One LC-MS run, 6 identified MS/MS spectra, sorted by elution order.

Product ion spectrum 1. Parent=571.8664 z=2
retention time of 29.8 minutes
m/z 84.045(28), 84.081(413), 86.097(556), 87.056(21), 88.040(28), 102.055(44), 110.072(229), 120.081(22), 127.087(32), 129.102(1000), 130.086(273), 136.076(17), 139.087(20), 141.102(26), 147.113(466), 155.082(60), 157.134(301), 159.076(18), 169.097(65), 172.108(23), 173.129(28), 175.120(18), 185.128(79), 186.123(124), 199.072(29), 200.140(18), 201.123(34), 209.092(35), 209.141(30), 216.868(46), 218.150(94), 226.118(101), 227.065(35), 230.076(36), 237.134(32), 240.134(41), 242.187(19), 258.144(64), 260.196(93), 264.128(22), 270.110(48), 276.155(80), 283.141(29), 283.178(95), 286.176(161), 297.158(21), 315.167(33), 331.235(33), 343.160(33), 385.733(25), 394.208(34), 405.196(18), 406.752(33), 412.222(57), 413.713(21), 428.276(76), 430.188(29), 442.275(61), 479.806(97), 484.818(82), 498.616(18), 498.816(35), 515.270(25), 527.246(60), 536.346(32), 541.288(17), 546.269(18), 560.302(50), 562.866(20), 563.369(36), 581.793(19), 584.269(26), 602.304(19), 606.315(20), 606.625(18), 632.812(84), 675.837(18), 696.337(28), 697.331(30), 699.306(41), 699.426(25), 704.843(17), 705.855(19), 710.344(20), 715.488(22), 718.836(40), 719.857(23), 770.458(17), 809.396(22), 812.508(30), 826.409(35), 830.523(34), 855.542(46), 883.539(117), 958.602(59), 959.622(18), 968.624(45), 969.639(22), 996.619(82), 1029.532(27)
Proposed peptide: AIKDRVSLIK (high, 99%)
PTMs: none
Monoisotopic mass: 1141.7183 Da
Peaks accounted for: 147.113 [y(1)]; 260.196 [y(2)]; 715.488 [y(6)]; 830.523 [y(7)]; 958.602 [y(8)]; 479.806 [y(8)(2+)]; 536.346 [y(9)(2+)]; 185.128 [b(2)]; 770.458 [b(7)]; 385.733 [b(7)(2+)]; 883.539 [b(8)]; 442.275 [b(8)(2+)]; 996.619 [b(9)]; 498.816 [b(9)(2+)]; 129.102 [y(1)-H2O]; 130.086 [y(1)-NH3]; 242.187 [y(2)-H2O]; 812.508 [y(7)-H2O]; 406.752 [y(7)-H2O(2+)]; 157.134 [a(2)]; 855.542 [a(8)]; 968.624 [a(9)]; 562.866 [p-H2O(2+)]; 84.081 [Imm-K-NH3]; 86.097 [Imm-L/I]; 88.040 [Imm-D]

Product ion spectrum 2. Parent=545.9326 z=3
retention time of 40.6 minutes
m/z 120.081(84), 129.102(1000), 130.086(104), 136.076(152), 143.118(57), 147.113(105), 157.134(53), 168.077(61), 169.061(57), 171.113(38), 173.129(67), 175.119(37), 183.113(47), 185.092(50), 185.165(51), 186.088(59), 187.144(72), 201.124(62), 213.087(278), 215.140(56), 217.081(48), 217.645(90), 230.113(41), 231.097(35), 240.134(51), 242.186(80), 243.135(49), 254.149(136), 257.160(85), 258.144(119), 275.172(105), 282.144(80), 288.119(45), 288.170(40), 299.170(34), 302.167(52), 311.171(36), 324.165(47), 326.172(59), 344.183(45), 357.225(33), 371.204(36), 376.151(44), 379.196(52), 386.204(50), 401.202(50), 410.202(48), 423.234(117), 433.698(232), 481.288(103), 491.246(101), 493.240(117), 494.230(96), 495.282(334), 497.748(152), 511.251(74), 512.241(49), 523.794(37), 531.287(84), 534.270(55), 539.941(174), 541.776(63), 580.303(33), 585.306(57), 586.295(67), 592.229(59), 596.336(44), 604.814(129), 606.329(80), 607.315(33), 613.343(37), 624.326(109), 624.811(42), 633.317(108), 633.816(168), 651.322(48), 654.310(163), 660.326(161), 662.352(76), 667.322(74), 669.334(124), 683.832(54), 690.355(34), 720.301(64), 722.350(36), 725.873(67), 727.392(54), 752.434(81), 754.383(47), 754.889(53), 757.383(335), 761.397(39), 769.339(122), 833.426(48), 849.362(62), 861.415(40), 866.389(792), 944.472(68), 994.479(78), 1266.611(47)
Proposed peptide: SVHVPM[+15.9949]PDPEVQER (fairly high, 90%)
PTMs: oxidation on M6
Monoisotopic mass: 1634.7723 Da
Peaks accounted for: 175.119 [y(1)]; 531.287 [y(4)]; 660.326 [y(5)]; 757.383 [y(6)]; 379.196 [y(6)(2+)]; 324.165 [b(3)]; 423.234 [b(4)]; 667.322 [b(6)]
Further peaks fit a co-eluting peptide: QGLETLKPDYSEQK (3+, m/z 545.95): 147.113 [y(1)]; 186.088 [b(2)]; 275.172 [y(2)]; 299.170 [b(3)]; 491.246 [y(4)]; 654.310 [y(5)]; 769.339 [y(6)]; 866.389 [y(7)]; 994.479 [y(8)]

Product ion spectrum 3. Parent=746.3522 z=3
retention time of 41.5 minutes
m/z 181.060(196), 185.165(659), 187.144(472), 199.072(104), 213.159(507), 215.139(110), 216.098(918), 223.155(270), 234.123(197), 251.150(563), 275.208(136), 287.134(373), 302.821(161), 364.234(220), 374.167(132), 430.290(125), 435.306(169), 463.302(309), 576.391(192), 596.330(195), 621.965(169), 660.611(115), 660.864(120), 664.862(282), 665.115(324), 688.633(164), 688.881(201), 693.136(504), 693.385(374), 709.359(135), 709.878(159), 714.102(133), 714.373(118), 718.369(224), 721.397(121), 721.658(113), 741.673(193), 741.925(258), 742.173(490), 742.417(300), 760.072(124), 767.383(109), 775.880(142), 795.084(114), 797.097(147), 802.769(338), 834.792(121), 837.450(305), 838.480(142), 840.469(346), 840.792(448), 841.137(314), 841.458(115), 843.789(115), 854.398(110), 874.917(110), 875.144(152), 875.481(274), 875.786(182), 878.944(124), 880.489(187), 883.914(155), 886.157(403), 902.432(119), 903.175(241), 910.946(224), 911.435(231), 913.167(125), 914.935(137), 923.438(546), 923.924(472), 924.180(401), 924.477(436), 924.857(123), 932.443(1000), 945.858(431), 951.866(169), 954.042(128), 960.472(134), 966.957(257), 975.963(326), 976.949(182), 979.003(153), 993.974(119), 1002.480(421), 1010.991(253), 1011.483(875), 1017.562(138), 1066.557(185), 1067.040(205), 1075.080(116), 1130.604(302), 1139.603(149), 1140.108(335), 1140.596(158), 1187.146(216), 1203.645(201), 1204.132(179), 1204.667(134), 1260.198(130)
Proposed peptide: SQASPSEDEDTFELRDRVR (fairly high, 90%)
PTMs: none
Monoisotopic mass: 2236.0356 Da
Peaks accounted for: 430.290 [y(3)]; 596.330 [y(9)(2+)]; 718.369 [y(11)(2+)]; 775.880 [y(12)(2+)]; 883.914 [y(14)(2+)]; 932.443 [y(15)(2+)]; 975.963 [y(16)(2+)]; 1011.483 [y(17)(2+)]; 216.098 [b(2)]; 287.134 [b(3)]; 374.167 [b(4)]; 709.359 [y(11)-H2O(2+)]; 874.917 [y(14)-H2O(2+)]; 923.438 [y(15)-H2O(2+)]; 923.924 [y(15)-NH3(2+)]; 966.957 [y(16)-H2O(2+)]; 1002.480 [y(17)-H2O(2+)]; 199.072 [b(2)-NH3]

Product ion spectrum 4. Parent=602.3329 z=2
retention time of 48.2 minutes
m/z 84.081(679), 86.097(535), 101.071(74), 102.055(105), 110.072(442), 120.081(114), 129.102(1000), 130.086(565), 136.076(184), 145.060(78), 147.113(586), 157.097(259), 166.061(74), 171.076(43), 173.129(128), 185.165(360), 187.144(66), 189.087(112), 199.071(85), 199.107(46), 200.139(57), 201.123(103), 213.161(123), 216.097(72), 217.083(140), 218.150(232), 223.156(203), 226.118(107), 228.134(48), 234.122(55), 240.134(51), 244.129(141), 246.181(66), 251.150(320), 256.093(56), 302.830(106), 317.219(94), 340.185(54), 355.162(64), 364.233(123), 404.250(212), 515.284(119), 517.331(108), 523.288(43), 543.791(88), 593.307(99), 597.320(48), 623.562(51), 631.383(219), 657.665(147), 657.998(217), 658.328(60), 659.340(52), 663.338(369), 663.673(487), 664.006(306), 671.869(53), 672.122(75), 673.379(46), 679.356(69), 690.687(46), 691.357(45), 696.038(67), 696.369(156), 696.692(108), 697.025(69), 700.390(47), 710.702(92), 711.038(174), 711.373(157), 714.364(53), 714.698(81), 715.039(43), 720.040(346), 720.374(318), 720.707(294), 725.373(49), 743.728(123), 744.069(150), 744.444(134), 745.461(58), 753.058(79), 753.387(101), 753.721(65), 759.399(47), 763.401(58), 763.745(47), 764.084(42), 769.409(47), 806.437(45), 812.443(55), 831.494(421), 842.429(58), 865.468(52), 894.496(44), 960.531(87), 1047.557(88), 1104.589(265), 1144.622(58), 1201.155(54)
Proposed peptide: VGSESLNLSVAK (high, 99%)
PTMs: none
Monoisotopic mass: 1202.6507 Da
Peaks accounted for: 147.113 [y(1)]; 218.150 [y(2)]; 317.219 [y(3)]; 404.250 [y(4)]; 517.331 [y(5)]; 631.383 [y(6)]; 831.494 [y(8)]; 960.531 [y(9)]; 1047.557 [y(10)]; 1104.589 [y(11)]; 157.097 [b(2)]; 244.129 [b(3)]; 130.086 [y(1)-NH3]; 200.139 [y(2)-H2O]; 201.123 [y(2)-NH3]; 515.284 [y(10)-H2O(2+)]; 543.791 [y(11)-H2O(2+)]; 226.118 [b(3)-H2O]; 355.162 [b(4)-H2O]; 129.102 [a(2)]; 84.081 [Imm-K-NH3]; 86.097 [Imm-L/I]; 102.055 [Imm-E]

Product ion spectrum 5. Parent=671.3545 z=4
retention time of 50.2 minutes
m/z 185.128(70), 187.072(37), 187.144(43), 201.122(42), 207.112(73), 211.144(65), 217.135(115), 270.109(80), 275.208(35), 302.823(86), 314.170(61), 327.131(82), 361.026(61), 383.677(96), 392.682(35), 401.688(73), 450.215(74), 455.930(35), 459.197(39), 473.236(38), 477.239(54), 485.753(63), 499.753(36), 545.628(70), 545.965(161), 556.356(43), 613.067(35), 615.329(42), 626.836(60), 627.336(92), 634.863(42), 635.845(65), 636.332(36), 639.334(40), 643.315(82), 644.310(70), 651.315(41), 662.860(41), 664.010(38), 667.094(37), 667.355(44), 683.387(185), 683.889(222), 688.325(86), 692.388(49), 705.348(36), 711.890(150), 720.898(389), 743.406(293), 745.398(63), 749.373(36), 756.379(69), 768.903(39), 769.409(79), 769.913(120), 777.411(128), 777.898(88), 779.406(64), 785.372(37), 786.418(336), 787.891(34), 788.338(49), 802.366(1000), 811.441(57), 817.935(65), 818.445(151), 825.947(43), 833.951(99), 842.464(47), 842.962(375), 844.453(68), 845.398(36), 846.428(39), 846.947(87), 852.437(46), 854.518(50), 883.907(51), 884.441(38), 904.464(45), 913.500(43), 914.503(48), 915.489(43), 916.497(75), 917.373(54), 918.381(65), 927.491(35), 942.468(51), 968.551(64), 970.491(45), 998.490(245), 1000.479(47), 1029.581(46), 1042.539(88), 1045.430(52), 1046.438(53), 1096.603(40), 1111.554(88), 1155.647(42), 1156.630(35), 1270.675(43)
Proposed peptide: [+42.0106]-STARTENPVIMGLSSQNGQLRGPVK (high, 99%)
PTMs: acetylation on the N-terminus
Monoisotopic mass: 2681.3919 Da
Peaks accounted for: 556.356 [y(5)]; 854.518 [y(8)]; 968.551 [y(9)]; 1270.675 [y(12)]; 635.845 [y(12)(2+)]; 692.388 [y(13)(2+)]; 720.898 [y(14)(2+)]; 786.418 [y(15)(2+)]; 842.962 [y(16)(2+)]; 688.325 [b(6)]; 802.366 [b(7)]; 401.688 [b(7)(2+)]; 450.215 [b(8)(2+)]; 998.490 [b(9)]; 499.753 [b(9)(2+)]; 626.836 [y(12)-H2O(2+)]; 627.336 [y(12)-NH3(2+)]; 683.387 [y(13)-H2O(2+)]; 711.890 [y(14)-H2O(2+)]; 777.411 [y(15)-H2O(2+)]; 777.898 [y(15)-NH3(2+)]; 833.951 [y(16)-H2O(2+)]; 392.682 [b(7)-H2O(2+)]; 785.372 [b(15)-NH3(2+)]; 970.491 [a(9)]; 667.094 [p-NH3(4+)]; 201.122 [int. LS]; 683.889 [y(13)-H2O(2+) M+1]

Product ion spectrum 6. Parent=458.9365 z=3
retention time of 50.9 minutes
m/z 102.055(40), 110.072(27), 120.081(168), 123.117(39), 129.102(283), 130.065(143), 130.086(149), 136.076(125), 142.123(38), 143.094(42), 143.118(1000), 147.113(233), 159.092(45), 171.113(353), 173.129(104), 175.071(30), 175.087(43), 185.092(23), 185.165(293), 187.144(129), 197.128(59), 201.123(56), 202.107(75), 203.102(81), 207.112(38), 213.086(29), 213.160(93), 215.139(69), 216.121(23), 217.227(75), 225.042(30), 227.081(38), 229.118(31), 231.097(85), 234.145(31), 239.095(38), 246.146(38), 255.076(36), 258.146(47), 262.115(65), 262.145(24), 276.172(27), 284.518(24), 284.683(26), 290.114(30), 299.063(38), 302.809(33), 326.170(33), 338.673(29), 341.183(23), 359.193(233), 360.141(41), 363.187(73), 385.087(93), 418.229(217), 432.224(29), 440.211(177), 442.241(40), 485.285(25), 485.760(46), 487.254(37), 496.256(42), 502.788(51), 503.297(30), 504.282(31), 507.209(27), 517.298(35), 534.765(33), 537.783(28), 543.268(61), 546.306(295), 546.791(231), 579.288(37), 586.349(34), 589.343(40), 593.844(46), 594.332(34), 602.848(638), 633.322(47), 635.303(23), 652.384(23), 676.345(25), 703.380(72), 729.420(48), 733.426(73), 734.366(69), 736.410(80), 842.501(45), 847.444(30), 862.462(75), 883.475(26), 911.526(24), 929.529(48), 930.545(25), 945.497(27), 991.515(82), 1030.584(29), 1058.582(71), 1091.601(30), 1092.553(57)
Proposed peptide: AVLSSLRTALSEK (high, 99%)
PTMs: none
Monoisotopic mass: 1373.7878 Da
Peaks accounted for: 147.113 [y(1)]; 363.187 [y(3)]; 502.788 [y(9)(2+)]; 1091.601 [y(10)]; 546.306 [y(10)(2+)]; 602.848 [y(11)(2+)]; 652.384 [y(12)(2+)]; 171.113 [b(2)]; 129.102 [y(1)-H2O]; 130.086 [y(1)-NH3]; 258.146 [y(2)-H2O]; 593.844 [y(11)-H2O(2+)]; 594.332 [y(11)-NH3(2+)]; 143.118 [a(2)]; 102.055 [Imm-E]
Further peaks fit a co-eluting peptide: AVITEEFKVPDK (3+, m/z 459.25): 359.193 [y(3)]; 733.426 [y(6)]; 862.462 [y(7)]; 991.515 [y(8)]; 1092.553 [y(9)]

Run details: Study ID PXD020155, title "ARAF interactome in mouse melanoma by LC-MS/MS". This one is from Mus musculus. Conditions of this sample: strain: NRAS-mutated mouse melanoma cells; material: cultured melanoma cells; medium: HAM F-12 with 10% fetal bovine serum; extract: anti-ARAF immunoprecipitation, on-bead tryptic digest. Protease used: trypsin. Instrument: Q Exactive HF-X (fragmentation by HCD).